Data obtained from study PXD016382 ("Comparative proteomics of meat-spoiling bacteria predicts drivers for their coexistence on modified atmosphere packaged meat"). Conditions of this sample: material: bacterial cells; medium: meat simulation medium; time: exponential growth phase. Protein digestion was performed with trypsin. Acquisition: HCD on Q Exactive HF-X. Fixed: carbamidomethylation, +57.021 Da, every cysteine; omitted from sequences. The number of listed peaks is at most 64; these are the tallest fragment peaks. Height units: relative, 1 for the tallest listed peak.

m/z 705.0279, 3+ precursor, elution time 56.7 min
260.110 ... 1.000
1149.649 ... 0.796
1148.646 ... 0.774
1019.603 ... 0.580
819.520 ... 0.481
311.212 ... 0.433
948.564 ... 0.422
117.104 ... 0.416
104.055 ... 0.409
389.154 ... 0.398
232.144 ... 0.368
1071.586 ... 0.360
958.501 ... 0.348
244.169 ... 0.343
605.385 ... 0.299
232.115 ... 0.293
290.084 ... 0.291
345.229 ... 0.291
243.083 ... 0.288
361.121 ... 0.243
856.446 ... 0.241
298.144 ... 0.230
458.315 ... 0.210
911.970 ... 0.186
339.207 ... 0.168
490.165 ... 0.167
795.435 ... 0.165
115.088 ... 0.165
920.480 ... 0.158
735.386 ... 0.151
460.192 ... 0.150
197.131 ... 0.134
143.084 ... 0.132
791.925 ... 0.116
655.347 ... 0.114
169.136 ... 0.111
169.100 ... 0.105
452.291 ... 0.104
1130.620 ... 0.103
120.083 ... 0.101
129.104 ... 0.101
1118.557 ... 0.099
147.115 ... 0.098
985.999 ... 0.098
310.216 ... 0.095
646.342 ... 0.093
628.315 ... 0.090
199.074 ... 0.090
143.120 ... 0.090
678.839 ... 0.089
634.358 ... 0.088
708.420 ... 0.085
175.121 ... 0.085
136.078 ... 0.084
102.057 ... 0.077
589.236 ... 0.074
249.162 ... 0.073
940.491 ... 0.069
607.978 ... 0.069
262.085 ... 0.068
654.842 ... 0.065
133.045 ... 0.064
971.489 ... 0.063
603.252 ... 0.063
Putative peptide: AAMQEILTHFEQNVEQPK
Probability: 99%
Modifications: none
Elemental formula: C92H145N25O30S
Theoretical neutral mass: 2112.0310 Da
Matched intensity: 20%
Cleavages seen: 11 of 17
Taxon: Carnobacterium divergens
Measured neutral mass: 2112.062 Da
Stretches of unproven order: E11-Q16
Ion assignments: 102.057 = imm. E, 104.055 = imm. M, 115.088 = a2, 120.083 = imm. F, 129.104 = y1-H2O, 143.084 = b2, 147.115 = y1, 244.169 = y2, 628.315 = y10^2+, 678.839 = y11^2+, 735.386 = y12^2+, 791.925 = y13^2+, 856.446 = y14^2+, 911.970 = y15-NH3^2+, 920.480 = y15^2+, 971.489 = y8, 985.999 = y16^2+, 1118.557 = y9
Probable second peptide in the scan: VCEAELTFIIGR/2 at m/z 704.38, with 175.121 = y1, 232.144 = y2, 260.110 = b2, 345.229 = y3, 389.154 = b3, 458.315 = y4, 460.192 = b4, 589.236 = b5, 605.385 = y5, 819.520 = y7, 948.564 = y8, 1019.603 = y9, 1148.646 = y10